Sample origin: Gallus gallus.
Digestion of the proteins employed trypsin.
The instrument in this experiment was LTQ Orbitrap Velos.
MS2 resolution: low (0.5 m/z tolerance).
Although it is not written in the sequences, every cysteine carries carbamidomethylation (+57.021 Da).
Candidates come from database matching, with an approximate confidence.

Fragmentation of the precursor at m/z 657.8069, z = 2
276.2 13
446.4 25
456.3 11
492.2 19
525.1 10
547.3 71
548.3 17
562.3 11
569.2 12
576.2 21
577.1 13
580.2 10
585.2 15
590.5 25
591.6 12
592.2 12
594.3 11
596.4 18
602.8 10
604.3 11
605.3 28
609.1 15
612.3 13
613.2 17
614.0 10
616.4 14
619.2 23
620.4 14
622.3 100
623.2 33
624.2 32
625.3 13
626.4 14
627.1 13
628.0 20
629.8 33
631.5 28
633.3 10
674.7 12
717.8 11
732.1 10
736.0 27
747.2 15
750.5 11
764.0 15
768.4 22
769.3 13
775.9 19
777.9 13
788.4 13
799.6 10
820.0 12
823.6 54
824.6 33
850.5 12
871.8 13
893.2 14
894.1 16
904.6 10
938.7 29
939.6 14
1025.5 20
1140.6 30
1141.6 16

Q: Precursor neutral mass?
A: In daltons, 1313.599, from (m/z − 1.00728) × 2.

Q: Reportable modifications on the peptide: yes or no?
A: No.

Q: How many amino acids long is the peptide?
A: Number of residues: 12.

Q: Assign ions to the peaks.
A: 547.3 y5, 823.6 y7, 824.6 y7 iso1, 1140.6 y10, 938.7 y8, 446.4 y4, 768.4 b7, 1025.5 y9, 492.2 b5, 548.3 y5 iso1, 1141.6 y10 iso1, 939.6 y8 iso1, 276.2 y2, 769.3 b7 iso1

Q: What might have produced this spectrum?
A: SSDSDYLTAVEK - near certain

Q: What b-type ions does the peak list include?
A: b5 and b7.

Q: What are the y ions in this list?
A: y2, y4, y5, y7, y8, y9 and y10.

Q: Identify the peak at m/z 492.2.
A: m/z 492.2 is assigned as b5, that is, the first 5 residues (SSDSD), charge 1+.